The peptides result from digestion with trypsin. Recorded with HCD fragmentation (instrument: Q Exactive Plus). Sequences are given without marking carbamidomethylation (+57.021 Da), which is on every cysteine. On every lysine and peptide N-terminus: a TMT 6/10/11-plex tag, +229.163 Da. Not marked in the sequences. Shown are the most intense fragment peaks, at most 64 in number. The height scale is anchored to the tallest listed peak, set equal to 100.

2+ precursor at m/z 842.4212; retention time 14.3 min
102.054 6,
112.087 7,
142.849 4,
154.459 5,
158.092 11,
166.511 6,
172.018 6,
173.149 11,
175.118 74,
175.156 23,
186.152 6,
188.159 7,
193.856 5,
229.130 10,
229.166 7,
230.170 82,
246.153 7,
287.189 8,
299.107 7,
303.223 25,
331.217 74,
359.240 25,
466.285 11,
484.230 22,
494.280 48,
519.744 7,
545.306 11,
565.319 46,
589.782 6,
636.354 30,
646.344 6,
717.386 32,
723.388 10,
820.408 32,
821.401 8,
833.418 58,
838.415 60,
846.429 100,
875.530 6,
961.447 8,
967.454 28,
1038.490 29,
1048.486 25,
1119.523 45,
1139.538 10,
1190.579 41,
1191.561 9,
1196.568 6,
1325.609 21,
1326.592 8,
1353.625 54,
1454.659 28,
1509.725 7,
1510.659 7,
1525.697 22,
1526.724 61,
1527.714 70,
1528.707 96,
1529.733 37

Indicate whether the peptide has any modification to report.
No modifications to list.

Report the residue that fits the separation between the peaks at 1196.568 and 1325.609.
The separation is 129.041, consistent with glutamate (E) at residue mass 129.043.

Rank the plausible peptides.
TYAASDEATGELAR (99%)

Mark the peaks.
m/z 846.429: y8
m/z 230.170: cleaved tag
m/z 175.118: y1
m/z 331.217: b1
m/z 838.415: b6
m/z 833.418: precursor-H2O^2+
m/z 1353.625: y13
m/z 494.280: b2
m/z 565.319: b3
m/z 1119.523: y11
m/z 717.386: y7
m/z 820.408: b6-H2O
m/z 636.354: b4
m/z 1038.490: b8
m/z 967.454: b7
m/z 303.223: a1
m/z 1048.486: y10
m/z 359.240: y3
m/z 1325.609: b11
m/z 158.092: y1-NH3
m/z 466.285: a2
m/z 545.306: y5
m/z 723.388: b5
m/z 229.130: y2-NH3
m/z 1139.538: b9
m/z 961.447: y9
m/z 246.153: y2
m/z 112.087: immonium R-NH3
m/z 1509.725: b13
m/z 1196.568: b10
m/z 646.344: y6
m/z 102.054: immonium E